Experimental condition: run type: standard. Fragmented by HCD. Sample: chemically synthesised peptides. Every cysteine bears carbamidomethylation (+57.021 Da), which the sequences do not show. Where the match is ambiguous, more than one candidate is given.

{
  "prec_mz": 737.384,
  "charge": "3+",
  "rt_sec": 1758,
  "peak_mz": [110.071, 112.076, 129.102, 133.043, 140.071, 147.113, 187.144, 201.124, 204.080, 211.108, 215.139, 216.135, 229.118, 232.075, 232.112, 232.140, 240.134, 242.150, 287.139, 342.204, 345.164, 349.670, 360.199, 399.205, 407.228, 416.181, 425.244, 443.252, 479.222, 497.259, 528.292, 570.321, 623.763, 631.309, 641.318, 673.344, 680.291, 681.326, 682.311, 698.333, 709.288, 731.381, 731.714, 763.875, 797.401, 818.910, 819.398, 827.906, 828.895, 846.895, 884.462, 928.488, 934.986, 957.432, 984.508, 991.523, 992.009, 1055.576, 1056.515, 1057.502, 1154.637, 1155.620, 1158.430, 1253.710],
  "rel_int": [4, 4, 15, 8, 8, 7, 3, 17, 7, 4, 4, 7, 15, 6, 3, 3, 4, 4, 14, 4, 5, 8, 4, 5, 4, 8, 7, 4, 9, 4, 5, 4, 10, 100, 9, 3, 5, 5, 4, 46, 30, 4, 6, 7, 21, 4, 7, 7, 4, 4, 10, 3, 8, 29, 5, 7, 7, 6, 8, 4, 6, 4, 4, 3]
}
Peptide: EVLTIQKQDVVCVGGSHQGR (0.99)
Chemical formula: C92H156N30O31S
Cleavages seen: 14 of 19
Measured neutral mass: 2209.130 Da
Peak labels:
232.140  y2 +GR
360.199  y3 +Q
497.259  y4 +H
641.318  y6 +GS
698.333  y7 +G
349.670  y7 2+
797.401  y8 +V
399.205  y8 2+
957.432  y9 +C
479.222  y9 2+
1056.515  y10 +V
763.875  y14 2+
827.906  y15 2+ +Q
884.462  y16 2+ +I
934.986  y17 2+ +T
991.523  y18 2+ +L
229.118  b2 +EV
342.204  b3 +L
443.252  b4 +T
1055.576  b9
528.292  b9 2+
1154.637  b10 +V
1253.710  b11 +V
818.910  y15-H2O 2+
819.398  y15-NH3 2+
211.108  b2-H2O
425.244  b4-H2O
201.124  a2
731.381  precursor-H2O 3+
731.714  precursor-NH3 3+
187.144  int LT-CO
215.139  int LT
242.150  int IQ
110.071  imm H
133.043  imm C(cam)